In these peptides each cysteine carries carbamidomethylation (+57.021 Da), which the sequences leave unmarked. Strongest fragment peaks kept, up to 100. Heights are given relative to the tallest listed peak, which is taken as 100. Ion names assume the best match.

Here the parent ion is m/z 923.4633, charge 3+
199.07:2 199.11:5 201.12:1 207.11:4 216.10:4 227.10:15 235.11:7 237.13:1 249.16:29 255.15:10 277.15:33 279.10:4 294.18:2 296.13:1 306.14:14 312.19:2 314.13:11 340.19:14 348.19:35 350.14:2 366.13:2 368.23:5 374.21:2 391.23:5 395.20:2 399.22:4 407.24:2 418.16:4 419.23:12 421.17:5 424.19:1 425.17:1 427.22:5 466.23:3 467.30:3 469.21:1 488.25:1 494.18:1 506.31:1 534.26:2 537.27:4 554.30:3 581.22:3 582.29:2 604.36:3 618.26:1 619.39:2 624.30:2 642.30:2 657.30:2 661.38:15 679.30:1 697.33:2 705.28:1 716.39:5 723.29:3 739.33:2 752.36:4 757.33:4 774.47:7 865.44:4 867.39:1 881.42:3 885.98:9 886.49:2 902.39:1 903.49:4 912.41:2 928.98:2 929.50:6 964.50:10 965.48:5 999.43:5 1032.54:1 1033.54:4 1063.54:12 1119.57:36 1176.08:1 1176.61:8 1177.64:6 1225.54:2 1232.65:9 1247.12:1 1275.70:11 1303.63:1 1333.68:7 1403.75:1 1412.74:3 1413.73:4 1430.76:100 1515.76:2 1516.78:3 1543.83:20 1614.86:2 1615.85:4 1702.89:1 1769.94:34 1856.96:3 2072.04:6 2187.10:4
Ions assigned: 199.11 int. PT, 201.12 int. IS, 207.11 int. YA-CO, 216.10 int. SQ, 227.10 int. PE, 235.11 int. YA, 237.13 y2-H2O, 249.16 a2, 255.15 y2, 277.15 b2, 279.10 int. YD, 294.18 int. LPT-H2O, 296.13 int. SPE-H2O, 306.14 int. YAA, 312.19 int. LPT, 314.13 int. SPE, 340.19 int. PEL, 348.19 b3, 350.14 int. AYD, 366.13 int. YDS, 368.23 y3, 391.23 a4, 399.22 int. PTIS, 407.24 int. IGHV, 418.16 int. DSQS, 419.23 b4, 421.17 int. AAYD, 427.22 int. SPEL, 467.30 y4, 469.21 int. YAAY, 494.18 int. YDSQ, 554.30 a5, 582.29 b5, 604.36 y5, 657.30 int. PTISEE, 661.38 y6, 679.30 b6-H2O, 697.33 b6, 774.47 y7, 903.49 y8, 912.41 b8, 928.98 y17++, 999.43 b9, 1032.54 y9, 1119.57 y10, 1225.54 b11, 1232.65 y11, 1412.74 y13-H2O, 1430.76 y13, 1543.83 y14, 1769.94 y16, 1856.96 y17, 2072.04 y19, 2187.10 y20
Shortlist:
1. LYAAYDSQSPELPTISEEIGHVIVH	firm
Mods: none; Calculated mass: 2767.3705 Da; Error: -0.9 ppm; Protein match: Uncharacterized protein (SMACR_08204, A0A8S8ZES2); Protein positions: 70-94; Precursor neutral mass: 2767.368 Da; Cleavage: one end was not made by the enzyme; Order taken from the database: L1-Y2, S7-Q8, P10-E11, P13-T14, V24-H25

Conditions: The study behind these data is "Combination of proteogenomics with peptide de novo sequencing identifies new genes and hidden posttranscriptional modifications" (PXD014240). The biological source of the sample is Sordaria macrospora. Recorded for this sample: strain: R19027 (wild type); genotype: wild type; genome: PRJNA391581; material: mycelium; time: 7 days; medium: BMM liquid medium; method: trypsin digestion, pH 8. Protein cleavage by trypsin.